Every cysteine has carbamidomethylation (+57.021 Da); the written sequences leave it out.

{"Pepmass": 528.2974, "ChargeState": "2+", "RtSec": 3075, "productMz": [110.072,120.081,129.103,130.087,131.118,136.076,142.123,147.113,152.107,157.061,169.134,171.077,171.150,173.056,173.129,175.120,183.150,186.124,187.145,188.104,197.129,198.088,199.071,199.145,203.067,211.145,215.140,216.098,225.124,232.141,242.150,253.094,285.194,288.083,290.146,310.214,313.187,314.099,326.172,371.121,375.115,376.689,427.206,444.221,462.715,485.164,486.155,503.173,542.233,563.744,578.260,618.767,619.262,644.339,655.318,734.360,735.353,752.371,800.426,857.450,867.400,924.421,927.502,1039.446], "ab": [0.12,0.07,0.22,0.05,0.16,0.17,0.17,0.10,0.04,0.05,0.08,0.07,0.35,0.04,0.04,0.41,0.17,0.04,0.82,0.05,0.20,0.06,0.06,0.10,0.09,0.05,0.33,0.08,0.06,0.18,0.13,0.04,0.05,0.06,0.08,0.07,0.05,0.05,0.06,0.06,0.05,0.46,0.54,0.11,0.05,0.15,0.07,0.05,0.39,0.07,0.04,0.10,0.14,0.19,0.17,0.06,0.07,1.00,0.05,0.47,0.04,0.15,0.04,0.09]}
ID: VVGGVTVPDGR (0.99)
Calculated monoisotopic mass: 1054.5771 Da
Explained intensity: 20%
Backbone bonds with an ion: 7 of 10
Source protein: trypsin (A0A8R2M1T6)
Protein's organism: Bombyx mori
Stretches of unproven order: T6-V7, P8-D9
Labelled peaks: y1 = 175.120, y2 = 232.141, y4 = 444.221, y6 = 644.339, y8 = 800.426, y9 = 857.450, b2 = 199.145, b4 = 313.187, a2 = 171.150, a4 = 285.194
Likely interfering peptide: ITIQSDGDPIDHDR (3+, m/z 527.92): b2 = 215.140, y2 = 290.146, y3 = 427.206, y4 = 542.233, y5 = 655.318, y6 = 752.371, y7 = 867.400, y8 = 924.421, y9 = 1039.446

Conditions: The sample comes from Bombyx mori. Sample conditions: material: whole animal; time: pupa, day 3 post-pupation; stage: pupa. Peptides were produced with trypsin as the protease. Mass spectrometer: Orbitrap Exploris 480. Fragmentation method: HCD.